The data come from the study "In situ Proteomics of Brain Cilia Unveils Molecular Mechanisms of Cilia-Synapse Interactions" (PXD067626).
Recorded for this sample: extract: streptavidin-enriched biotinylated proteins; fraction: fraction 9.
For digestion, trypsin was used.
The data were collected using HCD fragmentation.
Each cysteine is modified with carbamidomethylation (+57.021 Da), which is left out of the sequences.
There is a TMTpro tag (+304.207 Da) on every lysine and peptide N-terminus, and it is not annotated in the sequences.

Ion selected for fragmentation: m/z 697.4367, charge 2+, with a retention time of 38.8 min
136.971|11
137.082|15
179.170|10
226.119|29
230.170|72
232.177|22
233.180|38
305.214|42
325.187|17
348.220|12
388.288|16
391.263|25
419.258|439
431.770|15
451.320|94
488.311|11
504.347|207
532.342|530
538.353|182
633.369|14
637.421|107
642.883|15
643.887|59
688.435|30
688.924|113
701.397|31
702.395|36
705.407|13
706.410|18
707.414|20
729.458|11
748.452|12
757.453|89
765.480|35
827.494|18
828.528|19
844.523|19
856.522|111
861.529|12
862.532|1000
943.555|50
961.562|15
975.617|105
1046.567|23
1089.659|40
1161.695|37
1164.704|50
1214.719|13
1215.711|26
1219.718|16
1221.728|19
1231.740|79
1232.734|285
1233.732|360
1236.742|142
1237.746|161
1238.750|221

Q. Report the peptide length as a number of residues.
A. Residues: 7.

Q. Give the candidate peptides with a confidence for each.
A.
1) NIPQVSK (0.99)

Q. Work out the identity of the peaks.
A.
- 451.320: y1
- 538.353: y2
- 637.421: y3
- 765.480: y4
- 862.532: y5
- 431.770: y5^2
- 975.617: y6
- 488.311: y6^2
- 419.258: b1
- 532.342: b2
- 757.453: b4
- 856.522: b5
- 943.555: b6
- 748.452: y4-17
- 844.523: y5-18
- 391.263: a1
- 504.347: a2
- 729.458: a4
- 828.528: a5
- 688.435: p-18^2
- 688.924: p-17^2
- 226.119: PQ internal
- 325.187: PQV internal
- 305.214: tag ion